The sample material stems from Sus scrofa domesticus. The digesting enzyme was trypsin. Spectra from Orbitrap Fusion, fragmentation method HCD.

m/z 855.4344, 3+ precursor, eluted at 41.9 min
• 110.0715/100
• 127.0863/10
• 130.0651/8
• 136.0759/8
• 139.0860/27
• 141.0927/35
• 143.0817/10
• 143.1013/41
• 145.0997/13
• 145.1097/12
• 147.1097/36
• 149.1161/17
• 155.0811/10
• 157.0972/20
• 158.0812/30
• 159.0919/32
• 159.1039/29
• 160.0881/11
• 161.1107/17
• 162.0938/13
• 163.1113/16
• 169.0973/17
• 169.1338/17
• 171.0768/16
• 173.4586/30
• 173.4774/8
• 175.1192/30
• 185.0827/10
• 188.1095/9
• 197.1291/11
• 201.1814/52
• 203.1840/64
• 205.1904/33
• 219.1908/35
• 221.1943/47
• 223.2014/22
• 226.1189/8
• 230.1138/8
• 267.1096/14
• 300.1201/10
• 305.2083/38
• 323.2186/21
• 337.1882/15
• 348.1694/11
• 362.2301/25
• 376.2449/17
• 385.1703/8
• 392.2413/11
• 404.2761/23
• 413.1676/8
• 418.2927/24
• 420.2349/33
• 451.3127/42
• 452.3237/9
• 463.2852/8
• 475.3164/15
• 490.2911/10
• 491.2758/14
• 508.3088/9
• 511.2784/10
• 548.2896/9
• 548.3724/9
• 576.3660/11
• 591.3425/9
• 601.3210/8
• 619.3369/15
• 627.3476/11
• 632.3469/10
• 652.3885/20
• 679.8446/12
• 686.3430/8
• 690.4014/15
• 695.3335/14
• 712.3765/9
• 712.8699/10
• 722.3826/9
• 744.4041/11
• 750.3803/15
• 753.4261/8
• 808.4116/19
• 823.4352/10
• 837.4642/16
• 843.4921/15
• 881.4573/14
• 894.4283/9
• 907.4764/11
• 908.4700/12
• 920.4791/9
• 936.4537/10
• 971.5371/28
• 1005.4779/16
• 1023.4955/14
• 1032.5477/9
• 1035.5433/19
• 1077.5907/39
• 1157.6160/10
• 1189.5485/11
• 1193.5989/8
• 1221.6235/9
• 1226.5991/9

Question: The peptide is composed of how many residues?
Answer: Peptide length = 17 residues.

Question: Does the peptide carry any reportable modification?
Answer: Yes, modified as follows: an iTRAQ 8-plex tag on the N-terminus, oxidation on M3 and an iTRAQ 8-plex tag on K17.

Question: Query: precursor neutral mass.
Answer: First m/z − 1.00728, then × 3: 2563.281 Da.

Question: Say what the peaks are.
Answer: 451.3127 (y1) | 652.3885 (y4) | 881.4573 (y6) | 1077.5907 (y8) | 420.2349 (b1) | 548.2896 (b2) | 695.3335 (b3) | 808.4116 (b4) | 907.4764 (b5) | 1035.5433 (b6) | 1221.6235 (b7) | 679.8446 (b8^2+) | 750.3803 (y5-NH3) | 971.5371 (b6-CH4SO) | 1157.6160 (b7-CH4SO) | 1005.4779 (b15-NH3^2+) | 392.2413 (a1) | 110.0715 (imm H) | 159.0919 (imm W) | 305.2083 (tag ion)

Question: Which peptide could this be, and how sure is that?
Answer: [iTRAQ8plex]-DQM[Oxidation]LVQWHEPVNDGGSK[iTRAQ8plex] (prob. 99%)

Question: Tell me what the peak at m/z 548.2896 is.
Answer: The signal at m/z 548.2896 corresponds to b2, namely the first 2 residues (DQ), charge 1+.

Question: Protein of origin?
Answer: Titin (A0A480SN35), residues 19294 to 19310; it is shared, with other genes numbering 19.

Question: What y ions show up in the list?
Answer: y1, y4, y6 and y8.

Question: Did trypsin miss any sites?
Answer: It has none.